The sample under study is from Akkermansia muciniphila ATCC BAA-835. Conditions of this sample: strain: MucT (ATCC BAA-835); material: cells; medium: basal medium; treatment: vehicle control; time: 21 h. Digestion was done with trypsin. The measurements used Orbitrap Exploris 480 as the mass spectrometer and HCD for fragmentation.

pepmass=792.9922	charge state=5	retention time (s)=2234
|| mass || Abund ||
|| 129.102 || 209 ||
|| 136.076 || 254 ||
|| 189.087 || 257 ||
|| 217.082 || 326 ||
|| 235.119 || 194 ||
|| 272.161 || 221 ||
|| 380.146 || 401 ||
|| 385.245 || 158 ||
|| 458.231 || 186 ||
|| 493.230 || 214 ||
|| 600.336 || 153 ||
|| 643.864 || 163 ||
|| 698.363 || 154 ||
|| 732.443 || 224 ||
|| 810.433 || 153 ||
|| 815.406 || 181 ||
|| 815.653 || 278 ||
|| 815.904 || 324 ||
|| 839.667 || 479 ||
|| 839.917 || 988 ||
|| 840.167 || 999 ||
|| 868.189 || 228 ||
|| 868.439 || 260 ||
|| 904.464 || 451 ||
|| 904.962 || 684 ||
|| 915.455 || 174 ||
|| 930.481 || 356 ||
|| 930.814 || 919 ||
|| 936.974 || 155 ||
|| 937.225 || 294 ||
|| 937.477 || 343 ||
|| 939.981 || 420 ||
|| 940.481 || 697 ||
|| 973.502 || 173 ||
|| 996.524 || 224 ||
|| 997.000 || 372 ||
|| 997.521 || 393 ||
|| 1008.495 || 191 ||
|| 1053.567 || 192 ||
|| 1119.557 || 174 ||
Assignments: {"136.08": "immonium Y", "189.09": "a(2)", "217.08": "b(2)", "380.15": "b(3)", "493.23": "b(4)", "600.34": "y(10)(2+)", "698.36": "y(5)-17", "997.52": "y(8)-18"}
Interpretation: SEYILPHVDGYLKLGQDYDCSDIHLAVNSRPTWR (uncertain, 60%)
Observed mass: 3959.925 Da